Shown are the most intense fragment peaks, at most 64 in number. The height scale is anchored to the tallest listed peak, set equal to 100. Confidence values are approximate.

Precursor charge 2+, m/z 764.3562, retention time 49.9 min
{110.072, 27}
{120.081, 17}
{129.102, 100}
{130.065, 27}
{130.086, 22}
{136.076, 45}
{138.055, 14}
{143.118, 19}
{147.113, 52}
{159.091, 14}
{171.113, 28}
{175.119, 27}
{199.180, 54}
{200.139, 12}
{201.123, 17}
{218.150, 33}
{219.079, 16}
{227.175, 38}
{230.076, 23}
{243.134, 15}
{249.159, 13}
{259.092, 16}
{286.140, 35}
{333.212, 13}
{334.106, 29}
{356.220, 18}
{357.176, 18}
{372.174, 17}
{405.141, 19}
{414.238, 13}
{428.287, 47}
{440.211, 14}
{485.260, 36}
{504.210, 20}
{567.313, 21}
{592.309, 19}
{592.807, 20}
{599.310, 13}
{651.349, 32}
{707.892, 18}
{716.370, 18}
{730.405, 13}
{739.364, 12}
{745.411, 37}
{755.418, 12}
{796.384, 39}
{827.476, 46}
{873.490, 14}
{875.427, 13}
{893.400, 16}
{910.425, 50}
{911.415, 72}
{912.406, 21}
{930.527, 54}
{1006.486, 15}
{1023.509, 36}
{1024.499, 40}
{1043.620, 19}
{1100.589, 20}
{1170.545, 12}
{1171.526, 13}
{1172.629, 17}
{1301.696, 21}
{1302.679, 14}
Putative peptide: VADAM[Oxidation]IN[Deamidated]GGDSFSVK
Estimated confidence: 50%
Competing matches: VADAM[Oxidation]INGGDSFSVK selected as M+1 - 40%
Protein match: Apolipophorins (100120378, A0A7M7G5E8) | Residues: 3058-3072 | Protein's organism: Nasonia vitripennis | Neutral mass: 1526.698 Da
Ions assigned (first sequence):
- 147.113: y1
- 333.212: y3
- 567.313: y5
- 739.364: y7
- 796.384: y8
- 911.415: y9
- 1024.499: y10
- 1171.526: y11
- 171.113: b2
- 286.140: b3
- 357.176: b4
- 504.210: b5
- 129.102: y1-H2O
- 130.086: y1-NH3
- 893.400: y9-H2O
- 1006.486: y10-H2O
- 440.211: b5-CH4SO
- 143.118: a2
- 230.076: internal-N[Deamidated]GG
- 334.106: internal-DAM[Oxidation]
- 405.141: internal-ADAM[Oxidation]
- 120.081: immonium F

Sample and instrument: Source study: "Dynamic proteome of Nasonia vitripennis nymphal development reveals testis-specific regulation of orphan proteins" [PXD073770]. This one is from Nasonia vitripennis. The proteins had been digested by trypsin. The instrument in this experiment was Q Exactive HF.